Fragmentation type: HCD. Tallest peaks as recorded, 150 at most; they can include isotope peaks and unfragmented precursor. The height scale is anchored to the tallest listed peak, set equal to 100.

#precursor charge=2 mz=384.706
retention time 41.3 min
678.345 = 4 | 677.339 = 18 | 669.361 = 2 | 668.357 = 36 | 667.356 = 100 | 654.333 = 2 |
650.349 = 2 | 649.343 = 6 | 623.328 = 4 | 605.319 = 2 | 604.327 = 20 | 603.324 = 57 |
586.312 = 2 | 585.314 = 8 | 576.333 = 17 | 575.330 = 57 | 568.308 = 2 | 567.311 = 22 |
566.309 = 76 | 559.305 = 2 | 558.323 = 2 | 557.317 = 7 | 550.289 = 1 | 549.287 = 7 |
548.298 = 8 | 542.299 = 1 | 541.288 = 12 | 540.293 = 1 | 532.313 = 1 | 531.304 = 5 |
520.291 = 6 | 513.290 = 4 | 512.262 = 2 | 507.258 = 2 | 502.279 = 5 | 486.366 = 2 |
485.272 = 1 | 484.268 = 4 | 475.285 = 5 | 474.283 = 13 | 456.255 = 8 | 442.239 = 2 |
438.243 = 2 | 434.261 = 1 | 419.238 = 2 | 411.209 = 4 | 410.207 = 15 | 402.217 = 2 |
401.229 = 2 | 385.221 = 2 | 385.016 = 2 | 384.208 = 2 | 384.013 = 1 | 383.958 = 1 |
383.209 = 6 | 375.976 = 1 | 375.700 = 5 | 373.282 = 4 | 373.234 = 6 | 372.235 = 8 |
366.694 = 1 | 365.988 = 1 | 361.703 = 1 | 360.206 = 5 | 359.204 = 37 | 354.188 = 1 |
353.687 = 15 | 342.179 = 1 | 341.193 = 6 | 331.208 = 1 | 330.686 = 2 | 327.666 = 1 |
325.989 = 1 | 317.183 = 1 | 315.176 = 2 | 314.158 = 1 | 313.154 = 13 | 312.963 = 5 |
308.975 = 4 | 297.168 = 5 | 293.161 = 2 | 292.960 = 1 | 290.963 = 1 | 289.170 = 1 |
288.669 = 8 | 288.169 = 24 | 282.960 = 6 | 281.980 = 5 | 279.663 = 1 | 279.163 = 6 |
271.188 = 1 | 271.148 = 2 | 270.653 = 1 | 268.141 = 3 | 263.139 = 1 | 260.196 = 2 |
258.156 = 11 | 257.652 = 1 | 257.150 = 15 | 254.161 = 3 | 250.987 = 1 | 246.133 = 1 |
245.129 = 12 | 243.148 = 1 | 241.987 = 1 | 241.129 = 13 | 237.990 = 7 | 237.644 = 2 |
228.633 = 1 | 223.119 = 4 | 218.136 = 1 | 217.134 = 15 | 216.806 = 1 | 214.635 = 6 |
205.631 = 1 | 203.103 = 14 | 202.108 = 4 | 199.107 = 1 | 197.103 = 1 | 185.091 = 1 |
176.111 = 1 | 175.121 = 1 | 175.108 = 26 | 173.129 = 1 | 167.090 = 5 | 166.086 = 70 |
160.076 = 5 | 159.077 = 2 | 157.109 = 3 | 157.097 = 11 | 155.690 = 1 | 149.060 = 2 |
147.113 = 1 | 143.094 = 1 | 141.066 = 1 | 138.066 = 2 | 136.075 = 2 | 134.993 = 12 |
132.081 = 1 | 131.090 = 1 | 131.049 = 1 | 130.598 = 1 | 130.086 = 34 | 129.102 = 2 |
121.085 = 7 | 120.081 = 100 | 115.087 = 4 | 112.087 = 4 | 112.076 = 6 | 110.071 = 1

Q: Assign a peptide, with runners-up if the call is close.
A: TTRPFF, 0.95

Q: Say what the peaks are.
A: 166.086 y1, 313.154 y2, 410.207 y3, 566.309 y4, 667.356 y5, 203.103 b2, 359.204 b3, 456.255 b4, 228.633 b4^2, 603.324 b5, 548.298 y4-H2O, 549.287 y4-NH3, 649.343 y5-H2O, 185.091 b2-H2O, 341.193 b3-H2O, 342.179 b3-NH3, 438.243 b4-H2O, 585.314 b5-H2O, 293.161 b5-H2O^2, 175.108 a2, 331.208 a3, 575.330 a5, 375.700 parent-H2O^2, 217.134 internal PF-CO, 245.129 internal PF, 254.161 internal RP, 258.156 internal TR, 401.229 internal RPF, 502.279 internal TRPF, 112.087 Imm-R-NH3, 120.081 Imm-F, 121.085 Imm-F M+1, 167.090 y1 M+1, 176.111 a2 M+1, 218.136 internal PF-CO M+1, 246.133 internal PF M+1, 314.158 y2 M+1, 360.206 b3 M+1, 411.209 y3 M+1, 550.289 y4-NH3 M+1, 567.311 y4 M+1, 576.333 a5 M+1, 586.312 b5-H2O M+1, 604.327 b5 M+1, 650.349 y5-H2O M+1, 668.357 y5 M+1, 669.361 y5 M+2